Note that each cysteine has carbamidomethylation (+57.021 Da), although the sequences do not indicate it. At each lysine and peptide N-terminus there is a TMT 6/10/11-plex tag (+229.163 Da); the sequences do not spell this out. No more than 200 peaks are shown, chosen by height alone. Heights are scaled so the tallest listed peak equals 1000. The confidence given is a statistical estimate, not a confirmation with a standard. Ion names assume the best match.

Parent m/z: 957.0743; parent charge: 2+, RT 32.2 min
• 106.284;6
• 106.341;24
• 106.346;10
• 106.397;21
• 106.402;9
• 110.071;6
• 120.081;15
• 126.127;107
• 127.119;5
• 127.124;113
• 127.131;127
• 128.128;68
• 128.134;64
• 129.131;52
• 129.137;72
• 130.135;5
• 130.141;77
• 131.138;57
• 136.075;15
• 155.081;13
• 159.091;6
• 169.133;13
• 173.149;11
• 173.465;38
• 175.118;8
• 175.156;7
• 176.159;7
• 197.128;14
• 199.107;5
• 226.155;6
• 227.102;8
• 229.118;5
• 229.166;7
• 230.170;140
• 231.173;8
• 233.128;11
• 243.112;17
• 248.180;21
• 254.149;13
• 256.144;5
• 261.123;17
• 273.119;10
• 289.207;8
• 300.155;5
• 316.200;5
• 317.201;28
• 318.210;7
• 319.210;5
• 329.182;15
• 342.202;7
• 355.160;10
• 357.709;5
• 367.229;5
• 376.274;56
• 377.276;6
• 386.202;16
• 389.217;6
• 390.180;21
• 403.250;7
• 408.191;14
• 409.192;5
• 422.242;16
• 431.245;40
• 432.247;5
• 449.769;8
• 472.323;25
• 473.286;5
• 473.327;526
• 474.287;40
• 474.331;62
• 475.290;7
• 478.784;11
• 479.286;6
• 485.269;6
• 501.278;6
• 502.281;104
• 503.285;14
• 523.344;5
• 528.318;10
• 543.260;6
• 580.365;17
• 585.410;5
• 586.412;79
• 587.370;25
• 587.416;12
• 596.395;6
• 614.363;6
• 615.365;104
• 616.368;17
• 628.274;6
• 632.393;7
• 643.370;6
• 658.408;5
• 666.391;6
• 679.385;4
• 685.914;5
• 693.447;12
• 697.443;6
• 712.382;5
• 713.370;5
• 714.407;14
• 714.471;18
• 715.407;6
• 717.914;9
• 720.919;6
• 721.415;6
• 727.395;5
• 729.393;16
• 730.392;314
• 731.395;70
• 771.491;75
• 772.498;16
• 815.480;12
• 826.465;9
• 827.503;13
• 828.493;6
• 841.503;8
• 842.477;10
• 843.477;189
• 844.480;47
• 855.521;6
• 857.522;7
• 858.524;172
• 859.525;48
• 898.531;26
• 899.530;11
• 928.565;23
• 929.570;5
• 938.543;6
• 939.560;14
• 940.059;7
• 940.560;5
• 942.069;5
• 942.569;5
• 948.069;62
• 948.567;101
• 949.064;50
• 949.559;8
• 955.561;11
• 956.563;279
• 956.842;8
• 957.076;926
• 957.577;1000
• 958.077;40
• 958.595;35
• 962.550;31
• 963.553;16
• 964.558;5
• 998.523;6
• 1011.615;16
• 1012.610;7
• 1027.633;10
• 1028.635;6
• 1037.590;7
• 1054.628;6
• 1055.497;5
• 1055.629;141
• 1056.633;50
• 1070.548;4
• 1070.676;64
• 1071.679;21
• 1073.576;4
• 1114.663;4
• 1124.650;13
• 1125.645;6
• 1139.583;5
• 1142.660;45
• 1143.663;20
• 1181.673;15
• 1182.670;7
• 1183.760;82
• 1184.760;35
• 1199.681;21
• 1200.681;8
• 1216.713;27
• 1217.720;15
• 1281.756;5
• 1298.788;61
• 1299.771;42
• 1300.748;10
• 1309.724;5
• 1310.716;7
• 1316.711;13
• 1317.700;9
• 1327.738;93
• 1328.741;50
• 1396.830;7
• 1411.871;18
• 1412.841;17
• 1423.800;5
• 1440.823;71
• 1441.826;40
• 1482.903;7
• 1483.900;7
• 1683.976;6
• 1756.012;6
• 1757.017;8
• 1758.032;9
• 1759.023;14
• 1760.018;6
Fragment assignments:
376.274  y1
473.327  y2
586.412  y3
714.471  y4
771.491  y5
858.524  y6
1070.676  y8
1183.760  y9
1298.788  y10
1411.871  y11
1482.903  y12
317.201  b1
431.245  b2
502.281  b3
615.365  b4
730.392  b5
843.477  b6
1055.629  b8
1142.660  b9
1199.681  b10
1327.738  b11
1440.823  b12
697.443  y4-NH3
841.503  y6-NH3
1281.756  y10-NH3
712.382  b5-H2O
713.370  b5-NH3
938.543  b7-H2O
1124.650  b9-H2O
1181.673  b10-H2O
1309.724  b11-H2O
1310.716  b11-NH3
1423.800  b12-NH3
289.207  a1
403.250  a2
474.287  a3
587.370  a4
815.480  a6
1027.633  a8
1114.663  a9
948.069  prec-H2O++
948.567  prec-NH3++
957.076  prec++
229.118  int. ID
273.119  int. SGQ
300.155  int. AID
342.202  int. IDL
386.202  int. SGQL
230.170  tag ion
126.127  reporter
127.119  reporter
127.124  reporter
127.131  reporter
128.128  reporter
128.134  reporter
129.131  reporter
129.137  reporter
130.135  reporter
130.141  reporter
131.138  reporter
231.173  tag ion isotope
377.276  y1 isotope
432.247  b2 isotope
474.331  y2 isotope
475.290  a3 isotope
503.285  b3 isotope
587.416  y3 isotope
616.368  b4 isotope
731.395  b5 isotope
772.498  y5 isotope
844.480  b6 isotope
859.525  y6 isotope
949.064  prec-NH3++ isotope
949.559  prec-NH3++ 2nd isotope
957.577  prec++ isotope
958.077  prec++ 2nd isotope
1028.635  a8 isotope
1056.633  b8 isotope
1071.679  y8 isotope
1125.645  b9-H2O isotope
1143.663  b9 isotope
1182.670  b10-H2O isotope
1184.760  y9 isotope
1200.681  b10 isotope
1328.741  b11 isotope
1441.826  b12 isotope
1483.900  y12 isotope
Interpretation: SNAIDLLVSGQLPK (prob. 0.99)
Chemical formula: C80[13C]8H151N19[15N]2O25
Calculated monoisotopic mass: 1912.1399 Da
Precursor error: -3.1 ppm
Cleavages seen: 12 of 13
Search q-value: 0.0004
Protein's organism: Chaetomium thermophilum

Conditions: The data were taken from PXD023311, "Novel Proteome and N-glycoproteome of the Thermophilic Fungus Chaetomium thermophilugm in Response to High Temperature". Biological source: Thermochaetoides thermophila. Conditions of this sample: strain: CGMCC 3.17990; material: mycelium; medium: CCM medium; time: 3 days growth; temperature: 30, 50 and 55 °C mixed in one TMT set; fraction: 2. Protein cleavage by trypsin. Measured on Q Exactive Plus (HCD).